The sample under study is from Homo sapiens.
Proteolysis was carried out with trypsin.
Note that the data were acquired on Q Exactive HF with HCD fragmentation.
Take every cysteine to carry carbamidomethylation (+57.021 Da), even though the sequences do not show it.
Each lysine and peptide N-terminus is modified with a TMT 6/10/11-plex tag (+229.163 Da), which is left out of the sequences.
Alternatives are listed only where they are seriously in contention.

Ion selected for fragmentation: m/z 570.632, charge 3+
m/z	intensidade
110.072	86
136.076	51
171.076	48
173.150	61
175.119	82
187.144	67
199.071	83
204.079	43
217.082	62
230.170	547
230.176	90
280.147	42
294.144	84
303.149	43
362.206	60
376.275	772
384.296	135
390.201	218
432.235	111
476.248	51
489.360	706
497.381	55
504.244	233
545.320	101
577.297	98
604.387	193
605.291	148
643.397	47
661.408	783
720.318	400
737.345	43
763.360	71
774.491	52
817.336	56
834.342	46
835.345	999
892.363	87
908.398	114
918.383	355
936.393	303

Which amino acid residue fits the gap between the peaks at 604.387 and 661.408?
Spacing 57.021 -> glycine (G), residue mass 57.021.

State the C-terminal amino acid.
Lysine, written K.

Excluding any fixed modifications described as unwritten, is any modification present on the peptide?
None.

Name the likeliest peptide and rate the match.
CNTDDTIGDLK
Chance of being right: 0.99

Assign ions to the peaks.
y1+: 376.28
y2+: 489.36
y3+: 604.39
y4+: 661.41
y5+: 774.49
b1+: 390.20
b2+: 504.24
b3+: 605.29
b4+: 720.32
b5+: 835.35
b6+: 936.39
y4-H2O+: 643.40
b5-H2O+: 817.34
b6-H2O+: 918.38
a1+: 362.21
a2+: 476.25
a3+: 577.30
a6+: 908.40
TD-H2O internal: 199.07
TD internal: 217.08
tag ion: 230.17

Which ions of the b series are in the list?
b1, b2, b3, b4, b5 and b6.

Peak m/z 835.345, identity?
The peak at m/z 835.345 is b5+: the first 5 residues (CNTDD), charge 1+.

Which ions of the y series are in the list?
y1, y2, y3, y4 and y5.

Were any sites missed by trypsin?
It has none.